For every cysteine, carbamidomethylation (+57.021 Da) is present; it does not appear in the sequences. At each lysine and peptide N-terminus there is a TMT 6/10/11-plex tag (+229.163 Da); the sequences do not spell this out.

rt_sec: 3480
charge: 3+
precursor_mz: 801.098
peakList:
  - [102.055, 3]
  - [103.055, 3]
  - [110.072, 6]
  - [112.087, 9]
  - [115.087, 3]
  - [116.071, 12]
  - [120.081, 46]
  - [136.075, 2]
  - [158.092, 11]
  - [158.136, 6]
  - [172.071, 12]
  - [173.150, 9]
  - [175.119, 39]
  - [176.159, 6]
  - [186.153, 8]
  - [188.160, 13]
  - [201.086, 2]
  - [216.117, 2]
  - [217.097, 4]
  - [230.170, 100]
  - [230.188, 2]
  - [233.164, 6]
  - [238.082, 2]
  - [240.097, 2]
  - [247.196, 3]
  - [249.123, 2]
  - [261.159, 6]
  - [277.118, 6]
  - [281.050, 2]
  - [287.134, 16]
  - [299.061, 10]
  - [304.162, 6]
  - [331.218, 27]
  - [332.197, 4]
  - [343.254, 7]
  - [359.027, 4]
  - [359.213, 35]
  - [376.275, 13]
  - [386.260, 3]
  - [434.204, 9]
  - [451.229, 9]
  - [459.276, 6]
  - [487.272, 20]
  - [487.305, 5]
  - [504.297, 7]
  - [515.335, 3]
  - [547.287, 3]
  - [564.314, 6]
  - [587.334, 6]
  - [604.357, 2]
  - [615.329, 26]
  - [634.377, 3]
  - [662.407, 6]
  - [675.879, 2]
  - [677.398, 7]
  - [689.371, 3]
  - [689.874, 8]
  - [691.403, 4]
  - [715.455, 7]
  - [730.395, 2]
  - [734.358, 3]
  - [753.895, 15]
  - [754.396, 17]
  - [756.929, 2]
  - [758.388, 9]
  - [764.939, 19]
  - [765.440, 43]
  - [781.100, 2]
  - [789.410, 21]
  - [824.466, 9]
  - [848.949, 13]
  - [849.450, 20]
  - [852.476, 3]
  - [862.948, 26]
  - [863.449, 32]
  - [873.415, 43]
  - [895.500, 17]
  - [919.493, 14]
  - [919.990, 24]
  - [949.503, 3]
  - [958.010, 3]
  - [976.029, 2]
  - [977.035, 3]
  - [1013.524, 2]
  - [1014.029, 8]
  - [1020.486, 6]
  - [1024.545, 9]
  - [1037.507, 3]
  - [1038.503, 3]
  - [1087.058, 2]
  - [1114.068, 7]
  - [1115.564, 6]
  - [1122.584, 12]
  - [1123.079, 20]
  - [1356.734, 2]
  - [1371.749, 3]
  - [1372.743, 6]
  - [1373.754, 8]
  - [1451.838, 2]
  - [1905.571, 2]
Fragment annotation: -
Peptide: unidentified

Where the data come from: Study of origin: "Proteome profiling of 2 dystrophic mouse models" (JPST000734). The sample was sourced from Mus musculus. Conditions of this sample: strain: C57BL/6 background; material: tibialis anterior muscle; health: mixed: healthy and Duchenne muscular dystrophy models; multiplexed genotypes: wild type, mdx, mdx52 (3 mice each); fraction: IEF fraction 58. Protease: trypsin. Fragment spectra were generated by HCD and measured on Q Exactive.